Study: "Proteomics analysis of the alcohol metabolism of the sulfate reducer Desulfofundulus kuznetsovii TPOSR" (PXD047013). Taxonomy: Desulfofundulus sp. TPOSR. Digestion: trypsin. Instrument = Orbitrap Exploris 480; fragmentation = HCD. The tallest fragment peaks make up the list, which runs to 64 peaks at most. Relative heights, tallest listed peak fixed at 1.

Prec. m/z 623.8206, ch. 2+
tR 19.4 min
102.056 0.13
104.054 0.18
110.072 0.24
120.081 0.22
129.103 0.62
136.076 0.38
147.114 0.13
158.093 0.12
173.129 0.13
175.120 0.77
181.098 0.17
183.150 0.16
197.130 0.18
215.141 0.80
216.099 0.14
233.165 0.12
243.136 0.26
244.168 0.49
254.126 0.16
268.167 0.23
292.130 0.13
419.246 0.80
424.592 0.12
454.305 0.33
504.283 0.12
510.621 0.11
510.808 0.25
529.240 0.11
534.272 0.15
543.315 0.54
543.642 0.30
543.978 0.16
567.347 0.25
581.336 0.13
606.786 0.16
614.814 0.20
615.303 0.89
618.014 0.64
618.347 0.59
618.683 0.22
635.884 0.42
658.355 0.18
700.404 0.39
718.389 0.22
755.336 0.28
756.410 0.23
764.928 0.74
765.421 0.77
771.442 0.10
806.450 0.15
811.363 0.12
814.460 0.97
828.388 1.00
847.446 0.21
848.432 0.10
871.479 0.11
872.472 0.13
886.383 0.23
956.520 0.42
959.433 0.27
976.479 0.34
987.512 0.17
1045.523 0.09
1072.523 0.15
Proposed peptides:
1) NREEALDMIR 99%
Modified residues: none
Molecular formula: C50H87N17O18S
Error: +10.5 ppm
Protein match: Acetyltransferase (SAMN02745219_00380, A0A1M6BBU5)
Protein positions: 649-658
Observed mass: 1245.627 Da
Peak identities: imm(E) (102.056), imm(M) (104.054), y1-NH3 (158.093), y1 (175.120), b2-NH3 (254.126), b5-NH3²⁺ (292.130), y3 (419.246), b4 (529.240), y4 (534.272), p-H2O²⁺ (614.814), p-NH3²⁺ (615.303), y6 (718.389), b7-NH3 (811.363), b7 (828.388), y7 (847.446), b8 (959.433), y8 (976.479), b9 (1072.523)